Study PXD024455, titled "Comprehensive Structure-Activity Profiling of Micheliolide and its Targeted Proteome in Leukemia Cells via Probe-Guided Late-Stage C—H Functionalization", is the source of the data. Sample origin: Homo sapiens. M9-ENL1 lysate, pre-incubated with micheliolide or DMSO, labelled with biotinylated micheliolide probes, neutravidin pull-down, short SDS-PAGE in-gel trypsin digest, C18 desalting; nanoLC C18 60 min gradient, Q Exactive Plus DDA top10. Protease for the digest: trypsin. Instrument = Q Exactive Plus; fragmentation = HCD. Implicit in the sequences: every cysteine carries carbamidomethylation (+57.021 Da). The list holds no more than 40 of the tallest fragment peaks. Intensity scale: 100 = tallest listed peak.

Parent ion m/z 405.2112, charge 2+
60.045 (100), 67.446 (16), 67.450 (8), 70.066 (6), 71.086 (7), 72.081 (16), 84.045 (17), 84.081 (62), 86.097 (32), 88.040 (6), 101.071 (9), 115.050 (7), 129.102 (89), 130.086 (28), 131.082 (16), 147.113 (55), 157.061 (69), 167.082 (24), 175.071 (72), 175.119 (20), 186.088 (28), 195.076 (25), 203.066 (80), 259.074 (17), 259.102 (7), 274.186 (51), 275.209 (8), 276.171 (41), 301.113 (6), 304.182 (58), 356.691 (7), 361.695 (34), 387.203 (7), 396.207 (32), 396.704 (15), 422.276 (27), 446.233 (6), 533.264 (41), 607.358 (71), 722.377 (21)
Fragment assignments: 147.113 -> y1 | 275.209 -> y2 | 422.276 -> y3 | 607.358 -> y5 | 304.182 -> y5^2 | 722.377 -> y6 | 361.695 -> y6^2 | 203.066 -> b2 | 129.102 -> y1-18 | 130.086 -> y1-17 | 60.045 -> a1 | 175.071 -> a2 | 396.207 -> parent-18^2 | 186.088 -> int GQ | 276.171 -> int FK | 301.113 -> int DGQ | 84.045 -> immonium Q-17 | 84.081 -> immonium K-17 | 88.040 -> immonium D | 101.071 -> immonium Q
Assignment: SDGQFKK
Confidence: near certain, 99%
Modified residues: none; Molecular formula: C35H56N10O12; Intensity explained: 68%; Bond coverage: 5 of 6; Protein match: GDP-L-fucose synthase (GFUS, Q13630); Location: 276-282; Precursor neutral mass: 808.408 Da; Residues the ladder does not order: G3-Q4